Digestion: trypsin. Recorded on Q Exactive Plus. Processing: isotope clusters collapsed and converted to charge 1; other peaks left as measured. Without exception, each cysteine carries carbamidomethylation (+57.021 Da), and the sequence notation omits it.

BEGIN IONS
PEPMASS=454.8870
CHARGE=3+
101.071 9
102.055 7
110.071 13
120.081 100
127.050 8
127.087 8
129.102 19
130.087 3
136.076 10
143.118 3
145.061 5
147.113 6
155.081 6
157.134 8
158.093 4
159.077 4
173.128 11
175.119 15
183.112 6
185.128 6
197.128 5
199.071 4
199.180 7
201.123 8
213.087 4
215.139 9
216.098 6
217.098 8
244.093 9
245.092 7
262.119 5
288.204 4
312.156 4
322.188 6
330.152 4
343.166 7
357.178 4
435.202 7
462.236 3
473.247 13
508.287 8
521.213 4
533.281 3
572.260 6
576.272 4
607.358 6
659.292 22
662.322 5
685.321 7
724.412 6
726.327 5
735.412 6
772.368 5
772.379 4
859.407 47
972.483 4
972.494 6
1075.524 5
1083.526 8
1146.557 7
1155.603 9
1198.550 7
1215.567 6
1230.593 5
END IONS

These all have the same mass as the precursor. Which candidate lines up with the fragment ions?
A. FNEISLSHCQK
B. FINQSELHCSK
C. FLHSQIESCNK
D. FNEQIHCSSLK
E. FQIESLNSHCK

The answer is A. Per candidate, the matched b and y ions number 10 for A, 2 for B, 2 for C, 4 for D and 2 for E.

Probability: 99%
Peak labels: 101.071 (Q immonium), 102.055 (E immonium), 110.071 (H immonium), 120.081 (F immonium), 129.102 (y1-H2O), 130.087 (y1-NH3), 147.113 (y1), 173.128 (internal IS-CO), 183.112 (internal IS-H2O), 201.123 (internal IS), 216.098 (internal NE-CO), 244.093 (internal NE), 245.092 (b2-NH3), 262.119 (b2), 330.152 (y5++), 357.178 (internal NEI), 435.202 (y3), 572.260 (y4), 659.292 (y5), 772.379 (y6), 859.407 (y7), 972.494 (y8), 1083.526 (y9-H2O), 1215.567 (y10)